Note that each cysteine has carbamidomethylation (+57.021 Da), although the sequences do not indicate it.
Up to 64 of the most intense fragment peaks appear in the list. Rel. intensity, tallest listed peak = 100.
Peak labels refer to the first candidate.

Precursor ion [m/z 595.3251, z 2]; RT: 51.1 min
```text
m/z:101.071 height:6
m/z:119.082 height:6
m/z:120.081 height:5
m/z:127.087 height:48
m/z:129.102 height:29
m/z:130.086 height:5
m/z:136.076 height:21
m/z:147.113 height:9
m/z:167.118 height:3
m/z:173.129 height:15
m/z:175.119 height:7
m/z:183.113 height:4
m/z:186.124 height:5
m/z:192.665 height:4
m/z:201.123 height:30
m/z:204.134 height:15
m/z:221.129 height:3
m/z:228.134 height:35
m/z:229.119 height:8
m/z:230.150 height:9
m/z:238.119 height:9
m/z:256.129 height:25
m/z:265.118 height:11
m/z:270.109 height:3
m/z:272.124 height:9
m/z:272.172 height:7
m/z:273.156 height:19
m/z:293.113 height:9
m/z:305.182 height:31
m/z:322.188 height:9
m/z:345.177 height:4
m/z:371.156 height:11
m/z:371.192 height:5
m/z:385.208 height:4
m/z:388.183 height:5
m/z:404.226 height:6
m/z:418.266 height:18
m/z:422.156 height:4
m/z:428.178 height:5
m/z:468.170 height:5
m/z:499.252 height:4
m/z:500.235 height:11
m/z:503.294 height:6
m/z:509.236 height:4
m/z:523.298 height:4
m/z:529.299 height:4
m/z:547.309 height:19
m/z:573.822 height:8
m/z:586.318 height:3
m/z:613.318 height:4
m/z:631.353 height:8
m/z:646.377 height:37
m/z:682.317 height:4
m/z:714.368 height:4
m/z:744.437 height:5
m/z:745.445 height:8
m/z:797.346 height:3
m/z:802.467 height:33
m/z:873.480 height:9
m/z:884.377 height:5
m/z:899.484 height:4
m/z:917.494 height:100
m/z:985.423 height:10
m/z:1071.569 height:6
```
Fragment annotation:
147.113 y1
204.134 y2
305.182 y3
418.266 y4
547.309 y5
646.377 y6
745.445 y7
802.467 y8
917.494 y9
523.298 y10++
273.156 b2
388.183 b3
129.102 y1-H2O
130.086 y1-NH3
186.124 y2-H2O
529.299 y5-H2O
899.484 y9-H2O
256.129 b2-NH3
371.156 b3-NH3
428.178 b4-NH3
586.318 parent-H2O++
201.123 internal-VE-CO
229.119 internal-VE
272.124 internal-DGV
371.192 internal-DGVV
385.208 internal-GVVE
Likeliest peptide: [Carbamyl]-TKDGVVEITGK
Probability correct: 99%
Mods: carbamylation on the N-terminus
Calculated mass: 1188.6350 Da
Cleavages seen: 10 of 10
Protein match: Heat shock protein beta-1 (HSPB1, P04792)
Position in protein: 113-123
Taxon: Homo sapiens
Measured neutral mass: 1188.636 Da
Stretches of unproven order: none

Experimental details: Biological source: Homo sapiens. Conditions of this sample: material: saliva; clinical group: healthy; fraction: 6. Protein digestion was performed with trypsin. Acquired with HCD fragmentation.